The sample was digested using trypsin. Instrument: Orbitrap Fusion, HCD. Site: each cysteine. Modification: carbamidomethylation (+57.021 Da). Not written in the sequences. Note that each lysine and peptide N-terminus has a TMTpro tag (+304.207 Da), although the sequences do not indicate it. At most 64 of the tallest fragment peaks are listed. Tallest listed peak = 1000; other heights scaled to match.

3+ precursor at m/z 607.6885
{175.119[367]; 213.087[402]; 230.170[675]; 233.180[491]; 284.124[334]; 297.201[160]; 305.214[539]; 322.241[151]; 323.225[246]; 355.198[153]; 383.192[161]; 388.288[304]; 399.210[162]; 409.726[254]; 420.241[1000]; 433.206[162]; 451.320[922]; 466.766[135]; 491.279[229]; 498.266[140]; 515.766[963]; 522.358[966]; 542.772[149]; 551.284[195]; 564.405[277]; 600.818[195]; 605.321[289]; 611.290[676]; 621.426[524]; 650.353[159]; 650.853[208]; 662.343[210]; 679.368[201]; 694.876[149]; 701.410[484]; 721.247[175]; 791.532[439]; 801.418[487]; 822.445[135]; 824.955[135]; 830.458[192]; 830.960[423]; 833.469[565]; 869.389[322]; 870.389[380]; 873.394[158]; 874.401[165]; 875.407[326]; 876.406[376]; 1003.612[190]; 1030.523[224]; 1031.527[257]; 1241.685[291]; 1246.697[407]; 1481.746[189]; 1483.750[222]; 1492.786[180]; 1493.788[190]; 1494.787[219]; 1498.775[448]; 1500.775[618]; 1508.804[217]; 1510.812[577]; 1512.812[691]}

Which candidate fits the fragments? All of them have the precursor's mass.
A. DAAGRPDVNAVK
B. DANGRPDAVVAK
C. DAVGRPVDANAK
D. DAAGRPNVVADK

B
How many b and y ions match? 6 for A, 16 for B, 6 for C and 4 for D.

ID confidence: 0.99
Peaks accounted for:
- b1, 420.24
- y2, 522.36
- b7²⁺, 515.77
- y1, 451.32
- cleaved tag, 305.21
- y3, 621.43
- b5-NH3, 801.42
- y11²⁺, 701.41
- y5, 791.53
- int PDA, 284.12
- b3, 605.32
- b7+i, 1031.53
- b5²⁺, 409.73
- b2, 491.28
- b7, 1030.52
- b4, 662.34
- b10²⁺+i, 650.85
- b9²⁺, 600.82
- b8²⁺, 551.28
- y7, 1003.61
- int ANGR, 399.21
- int PDAV, 383.19
- b10²⁺, 650.35
- b8-NH3²⁺, 542.77